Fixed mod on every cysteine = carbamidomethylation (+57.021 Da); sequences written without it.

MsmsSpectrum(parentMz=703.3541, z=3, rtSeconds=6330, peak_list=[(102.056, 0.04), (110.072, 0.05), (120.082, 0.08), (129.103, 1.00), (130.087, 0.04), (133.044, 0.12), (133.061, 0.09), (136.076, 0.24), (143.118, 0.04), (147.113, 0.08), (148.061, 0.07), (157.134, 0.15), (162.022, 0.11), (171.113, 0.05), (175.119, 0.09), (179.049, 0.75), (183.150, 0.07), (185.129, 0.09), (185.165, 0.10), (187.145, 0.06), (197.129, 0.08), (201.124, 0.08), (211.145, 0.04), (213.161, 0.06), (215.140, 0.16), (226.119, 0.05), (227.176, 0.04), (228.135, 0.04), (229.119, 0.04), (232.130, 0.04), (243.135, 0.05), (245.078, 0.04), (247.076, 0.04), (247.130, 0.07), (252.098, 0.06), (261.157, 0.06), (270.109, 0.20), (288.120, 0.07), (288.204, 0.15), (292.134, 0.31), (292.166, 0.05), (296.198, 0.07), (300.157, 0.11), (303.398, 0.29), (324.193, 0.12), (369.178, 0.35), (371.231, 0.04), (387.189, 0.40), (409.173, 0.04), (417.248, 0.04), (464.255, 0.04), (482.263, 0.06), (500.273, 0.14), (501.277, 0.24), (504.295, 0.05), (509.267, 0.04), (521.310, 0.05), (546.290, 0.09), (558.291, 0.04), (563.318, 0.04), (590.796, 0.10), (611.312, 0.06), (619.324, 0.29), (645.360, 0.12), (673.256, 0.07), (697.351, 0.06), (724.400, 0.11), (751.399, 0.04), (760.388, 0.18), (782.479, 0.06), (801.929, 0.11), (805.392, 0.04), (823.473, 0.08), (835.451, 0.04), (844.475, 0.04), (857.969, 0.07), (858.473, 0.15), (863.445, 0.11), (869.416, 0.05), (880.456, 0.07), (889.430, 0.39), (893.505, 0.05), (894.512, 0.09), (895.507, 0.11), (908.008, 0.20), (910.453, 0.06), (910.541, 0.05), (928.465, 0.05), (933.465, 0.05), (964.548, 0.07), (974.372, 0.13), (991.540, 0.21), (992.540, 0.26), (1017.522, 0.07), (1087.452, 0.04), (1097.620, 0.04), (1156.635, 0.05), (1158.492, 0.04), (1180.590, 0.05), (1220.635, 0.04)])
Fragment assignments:
- y1, 175.12
- y2, 288.20
- y3, 417.25
- y4, 546.29
- y5, 645.36
- y6, 760.39
- y7, 889.43
- y8, 1017.52
- y8++, 509.27
- y9, 1180.59
- y9++, 590.80
- y14++, 869.42
- y15++, 933.47
- b2, 243.14
- b3, 371.23
- b4, 500.27
- b8, 928.47
- b4-H2O, 482.26
- b5-H2O, 611.31
- b8-H2O, 910.45
- a1, 102.06
- a2, 215.14
- prec-H2O+++, 697.35
- LAD internal, 300.16
- KEE-H2O internal, 369.18
- KEE internal, 387.19
- imm(Y), 136.08
Top candidate: ELKEELADYKEDVEELR (0.99)
PTMs: none
Calculated mass: 2107.0321 Da
Mass error: +4.0 ppm
Share of listed intensity explained: 29%
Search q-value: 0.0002
Protein: Mitochondrial proton/calcium exchanger protein (Letm1, P91927)
Position in protein: 587-603
Protein's organism: Drosophila melanogaster
Stretches of unproven order: E1-L2, E5-D8

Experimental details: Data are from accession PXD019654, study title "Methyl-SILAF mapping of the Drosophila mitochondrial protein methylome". The biological source of the sample is Drosophila melanogaster. The digest was prepared with trypsin. Fragmentation method: HCD.